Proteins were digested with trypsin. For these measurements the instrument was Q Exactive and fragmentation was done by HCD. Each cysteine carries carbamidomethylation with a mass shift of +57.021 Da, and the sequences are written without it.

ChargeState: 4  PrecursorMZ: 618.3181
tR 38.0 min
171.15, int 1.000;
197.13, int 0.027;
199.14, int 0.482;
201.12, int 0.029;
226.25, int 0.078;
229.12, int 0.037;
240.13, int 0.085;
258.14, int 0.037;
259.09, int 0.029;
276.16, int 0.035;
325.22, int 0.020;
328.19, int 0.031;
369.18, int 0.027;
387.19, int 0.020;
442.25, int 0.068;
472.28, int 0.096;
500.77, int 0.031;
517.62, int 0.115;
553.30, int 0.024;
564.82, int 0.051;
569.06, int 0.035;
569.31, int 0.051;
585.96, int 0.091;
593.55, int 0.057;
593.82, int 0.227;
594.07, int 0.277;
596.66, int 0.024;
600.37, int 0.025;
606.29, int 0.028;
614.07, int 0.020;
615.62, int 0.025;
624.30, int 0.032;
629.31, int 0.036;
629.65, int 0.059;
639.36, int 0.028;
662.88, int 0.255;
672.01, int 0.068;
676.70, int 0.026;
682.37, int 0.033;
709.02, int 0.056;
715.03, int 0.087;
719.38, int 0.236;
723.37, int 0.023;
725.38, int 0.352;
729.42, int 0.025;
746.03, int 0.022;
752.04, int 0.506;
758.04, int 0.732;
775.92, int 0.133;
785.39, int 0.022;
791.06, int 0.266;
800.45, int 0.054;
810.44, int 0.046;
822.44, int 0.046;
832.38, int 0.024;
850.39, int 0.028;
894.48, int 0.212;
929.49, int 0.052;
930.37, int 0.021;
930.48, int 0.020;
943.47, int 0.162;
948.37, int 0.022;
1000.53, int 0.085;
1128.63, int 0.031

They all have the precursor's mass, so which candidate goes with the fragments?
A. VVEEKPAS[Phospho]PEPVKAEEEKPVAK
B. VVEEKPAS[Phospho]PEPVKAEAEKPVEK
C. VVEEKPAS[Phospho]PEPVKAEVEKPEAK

B, peptide VVEEKPAS[Phospho]PEPVKAEAEKPVEK. Ion matches (b and y): 19 for A, 23 for B and 19 for C.

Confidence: high, 99%
Peak annotations: 171.15 (a2+) | 197.13 (int. PV) | 199.14 (b2+) | 201.12 (int. VE-CO) | 229.12 (int. VE) | 258.14 (y2-H2O+) | 259.09 (int. EE) | 276.16 (y2+) | 325.22 (int. PVK) | 328.19 (b3+) | 369.18 (int. EEK-H2O) | 387.19 (int. EEK) | 442.25 (y12+++) | 472.28 (y4+) | 500.77 (y9++) | 517.62 (y14+++) | 564.82 (y10++) | 593.55 (y21++++) | 593.82 (precursor-H3PO4++++) | 594.07 (precursor-H3PO4++++ 13C) | 600.37 (y5+) | 614.07 (precursor-NH3++++) | 624.30 (b17+++) | 629.31 (y17+++) | 629.65 (y17+++ 13C) | 662.88 (y12++) | 672.01 (y18+++) | 715.03 (y19+++) | 729.42 (y6+) | 758.04 (y20+++) | 775.92 (y14++) | 791.06 (y21+++) | 800.45 (y7+) | 810.44 (y15-H3PO4++) | 822.44 (b8-H3PO4+) | 894.48 (y17-H3PO4++) | 929.49 (y8+) | 943.47 (y17++) | 1000.53 (y9+) | 1128.63 (y10+)